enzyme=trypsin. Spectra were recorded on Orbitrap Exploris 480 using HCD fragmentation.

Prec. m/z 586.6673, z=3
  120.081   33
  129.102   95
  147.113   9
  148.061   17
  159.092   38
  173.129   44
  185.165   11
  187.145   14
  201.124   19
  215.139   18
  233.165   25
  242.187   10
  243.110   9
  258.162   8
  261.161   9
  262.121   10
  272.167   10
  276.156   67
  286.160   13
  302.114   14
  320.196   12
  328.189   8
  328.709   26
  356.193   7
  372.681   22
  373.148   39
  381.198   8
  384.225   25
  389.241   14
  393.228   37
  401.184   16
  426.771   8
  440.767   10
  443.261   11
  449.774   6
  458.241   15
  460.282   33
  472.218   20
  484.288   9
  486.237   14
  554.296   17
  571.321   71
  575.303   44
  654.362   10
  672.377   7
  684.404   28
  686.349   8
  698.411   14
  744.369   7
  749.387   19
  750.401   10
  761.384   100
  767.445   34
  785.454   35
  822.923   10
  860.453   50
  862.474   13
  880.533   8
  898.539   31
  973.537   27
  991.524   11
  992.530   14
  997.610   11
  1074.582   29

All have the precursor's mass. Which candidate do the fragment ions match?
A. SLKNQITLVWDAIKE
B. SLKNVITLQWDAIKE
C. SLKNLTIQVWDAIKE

A, peptide SLKNQITLVWDAIKE. Per candidate, the matched b and y ions number 20 for A, 10 for B and 13 for C.

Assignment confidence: 0.99
Marked peaks: 761.38 (y6+), 571.32 (b5+), 276.16 (y2+), 860.45 (y7+), 575.30 (y5+), 173.13 (a2+), 159.09 (imm W), 393.23 (b7++), 785.45 (b7+), 767.45 (b7-H2O+), 460.28 (y4+), 898.54 (b8+), 1074.58 (y9+), 684.40 (b6+), 973.54 (y8+), 384.23 (b7-H2O++), 372.68 (y6-NH3++), 472.22 (int(VWDA)), 201.12 (b2+), 215.14 (int(IT)), 148.06 (y1+), 554.30 (b5-NH3+), 401.18 (int(VWD)), 389.24 (y3+), 187.15 (int(IT-CO)), 302.11 (int(WD)), 486.24 (int(WDAI)), 286.16 (b5++), 443.26 (b4+), 997.61 (b9+), 440.77 (b8-H2O++), 242.19 (int(LK)), 243.11 (int(NQ)), 484.29 (int(LKNQ)), 880.53 (b8-H2O+), 381.20 (y6++), 356.19 (int(NQI)), 449.77 (b8++)